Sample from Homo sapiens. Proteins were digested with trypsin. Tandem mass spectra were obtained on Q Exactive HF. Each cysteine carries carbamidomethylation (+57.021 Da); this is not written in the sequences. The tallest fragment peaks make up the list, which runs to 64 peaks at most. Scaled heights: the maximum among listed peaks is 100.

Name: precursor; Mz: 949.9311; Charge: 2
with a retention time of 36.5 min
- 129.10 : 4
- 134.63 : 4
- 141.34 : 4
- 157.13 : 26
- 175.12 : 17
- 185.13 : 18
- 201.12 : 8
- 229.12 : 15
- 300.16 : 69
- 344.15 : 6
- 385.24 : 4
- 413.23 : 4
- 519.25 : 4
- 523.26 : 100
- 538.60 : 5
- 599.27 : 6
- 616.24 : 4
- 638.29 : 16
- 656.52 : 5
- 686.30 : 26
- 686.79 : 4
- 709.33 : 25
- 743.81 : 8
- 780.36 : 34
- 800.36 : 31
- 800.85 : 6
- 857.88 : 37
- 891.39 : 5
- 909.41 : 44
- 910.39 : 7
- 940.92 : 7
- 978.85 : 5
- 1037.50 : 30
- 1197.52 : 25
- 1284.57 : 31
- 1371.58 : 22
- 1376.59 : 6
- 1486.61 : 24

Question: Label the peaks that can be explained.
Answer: 175.12 is y1+, 523.26 is y4+, 638.29 is y5+, 709.33 is y6+, 780.36 is y7+, 909.41 is y8+, 1037.50 is y9+, 519.25 is y9++, 1197.52 is y10+, 599.27 is y10++, 1284.57 is y11+, 1371.58 is y12+, 686.30 is y12++, 1486.61 is y13+, 743.81 is y13++, 800.36 is y14++, 857.88 is y15++, 185.13 is b2+, 300.16 is b3+, 413.23 is b4+, 1376.59 is b13+, 891.39 is y8-H2O+, 157.13 is a2+, 940.92 is precursor-H2O++, 201.12 is internal-LD-CO, 229.12 is internal-LD, 344.15 is internal-DLD

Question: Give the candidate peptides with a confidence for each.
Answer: {"ALDLDSSCKEAADGYQR": "99%"}

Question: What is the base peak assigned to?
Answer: m/z 523.26 is due to y4+, that is, the last 4 residues (GYQR), charge 1+.

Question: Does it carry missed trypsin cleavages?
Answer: Missed cleavages: 1; C-terminal to K9.

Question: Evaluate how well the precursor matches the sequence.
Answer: That is an error of 0.0 ppm, since the calculated m/z is 949.9311.